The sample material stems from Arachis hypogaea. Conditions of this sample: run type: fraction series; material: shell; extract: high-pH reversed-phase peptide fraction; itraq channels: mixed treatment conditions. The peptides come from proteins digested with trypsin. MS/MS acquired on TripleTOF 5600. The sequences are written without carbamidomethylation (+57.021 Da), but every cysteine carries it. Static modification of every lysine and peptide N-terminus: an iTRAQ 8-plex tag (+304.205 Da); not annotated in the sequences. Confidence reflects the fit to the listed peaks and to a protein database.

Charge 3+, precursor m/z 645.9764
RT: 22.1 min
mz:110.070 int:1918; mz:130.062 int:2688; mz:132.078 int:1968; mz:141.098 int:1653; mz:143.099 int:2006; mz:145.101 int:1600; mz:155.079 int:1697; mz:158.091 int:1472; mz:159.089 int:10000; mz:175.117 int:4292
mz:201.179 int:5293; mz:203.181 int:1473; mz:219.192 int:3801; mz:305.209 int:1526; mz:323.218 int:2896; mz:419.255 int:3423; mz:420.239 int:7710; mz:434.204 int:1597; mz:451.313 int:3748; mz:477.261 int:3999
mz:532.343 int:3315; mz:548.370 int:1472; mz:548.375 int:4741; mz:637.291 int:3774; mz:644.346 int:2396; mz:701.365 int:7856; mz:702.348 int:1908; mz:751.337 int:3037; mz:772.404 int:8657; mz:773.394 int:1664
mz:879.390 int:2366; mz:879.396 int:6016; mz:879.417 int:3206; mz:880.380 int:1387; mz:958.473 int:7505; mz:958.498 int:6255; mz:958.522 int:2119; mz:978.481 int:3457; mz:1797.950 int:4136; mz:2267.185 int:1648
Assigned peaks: 175.12 (y1 +R), 434.20 (y4 +SGD), 644.35 (y6 +PL), 701.37 (y7 +G), 772.40 (y8 +A), 958.47 (y9 +W), 420.24 (b1 +D), 477.26 (b2 +G), 637.29 (b3 +C), 751.34 (b4 +N), 879.40 (b5 +Q), 978.48 (b6 +V), 158.09 (y1-NH3), 159.09 (immonium W)
Call: DGCNQVWAGPLSGDR [confident, 99%]
Calculated monoisotopic mass: 1934.9212 Da; Backbone bonds with an ion: 11 of 14